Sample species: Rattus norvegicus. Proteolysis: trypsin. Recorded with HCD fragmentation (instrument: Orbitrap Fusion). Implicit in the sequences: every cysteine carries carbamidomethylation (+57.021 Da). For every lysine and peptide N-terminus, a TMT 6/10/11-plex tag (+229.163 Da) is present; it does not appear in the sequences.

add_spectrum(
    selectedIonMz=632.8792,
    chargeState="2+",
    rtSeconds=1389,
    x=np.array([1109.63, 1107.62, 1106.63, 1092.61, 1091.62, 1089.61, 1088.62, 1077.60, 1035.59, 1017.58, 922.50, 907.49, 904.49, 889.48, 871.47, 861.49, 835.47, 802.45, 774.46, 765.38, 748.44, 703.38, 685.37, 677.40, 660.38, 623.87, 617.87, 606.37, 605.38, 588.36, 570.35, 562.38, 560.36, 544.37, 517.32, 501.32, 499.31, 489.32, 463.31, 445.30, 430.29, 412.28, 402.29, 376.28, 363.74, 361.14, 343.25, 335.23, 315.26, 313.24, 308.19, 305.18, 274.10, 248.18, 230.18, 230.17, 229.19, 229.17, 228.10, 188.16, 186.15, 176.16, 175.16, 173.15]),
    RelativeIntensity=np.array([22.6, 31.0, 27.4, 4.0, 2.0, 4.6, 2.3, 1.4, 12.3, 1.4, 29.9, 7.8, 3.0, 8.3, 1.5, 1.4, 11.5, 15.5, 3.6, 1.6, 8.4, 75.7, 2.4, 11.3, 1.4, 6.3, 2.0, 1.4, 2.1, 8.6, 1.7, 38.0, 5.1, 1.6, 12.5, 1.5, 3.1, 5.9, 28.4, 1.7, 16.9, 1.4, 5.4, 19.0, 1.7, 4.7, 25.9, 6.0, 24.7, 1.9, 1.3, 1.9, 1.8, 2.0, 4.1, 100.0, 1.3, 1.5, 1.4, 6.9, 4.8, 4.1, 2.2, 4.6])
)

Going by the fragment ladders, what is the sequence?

Since the precursor at m/z 632.8792 has charge 2+, its neutral mass is 1263.744 Da.

y series, read from the C-terminus, beginning at water plus a proton (19.018):
y1 376.28: +357.26 = K(+229.16)
y2 463.31: +87.03 = S
y3 562.38: +99.07 = V
y4 677.40: +115.02 = D
y5 748.44: +71.04 = A
y6 835.47: +87.03 = S
y7 922.50: +87.03 = S
MH+ exceeds the last y ion by 342.25, corresponding to L/I with the terminal +229.16

b series read N-terminus first; origin at a proton (1.007):
b1 343.25: +342.24 = L/I with the terminal +229.16
b2 430.29: +87.04 = S
b3 517.32: +87.03 = S
b4 588.36: +71.04 = A
b5 703.38: +115.02 = D
b6 802.45: +99.07 = V
b7 889.48: +87.03 = S
Taking water and the last b ion from MH+ leaves 357.26 = K(+229.16)

The matched peptide is LSSADVSK, calculated mass 1263.744 Da. Caveat: nothing in these steps tells L from I.

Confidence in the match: 99%
Ion assignments: 230.17 (intact tag), 274.10 (internal SAD), 315.26 (a1), 343.25 (b1), 361.14 (internal SSAD), 376.28 (y1), 402.29 (a2), 412.28 (b2-H2O), 430.29 (b2), 445.30 (y2-H2O), 463.31 (y2), 489.32 (a3), 499.31 (b3-H2O), 517.32 (b3), 544.37 (y3-H2O), 560.36 (a4), 562.38 (y3), 570.35 (b4-H2O), 588.36 (b4), 623.87 (prec-H2O^2), 660.38 (y4-NH3), 677.40 (y4), 685.37 (b5-H2O), 703.38 (b5), 748.44 (y5), 774.46 (a6), 802.45 (b6), 835.47 (y6), 861.49 (a7), 871.47 (b7-H2O), 889.48 (b7), 904.49 (y7-H2O), 922.50 (y7)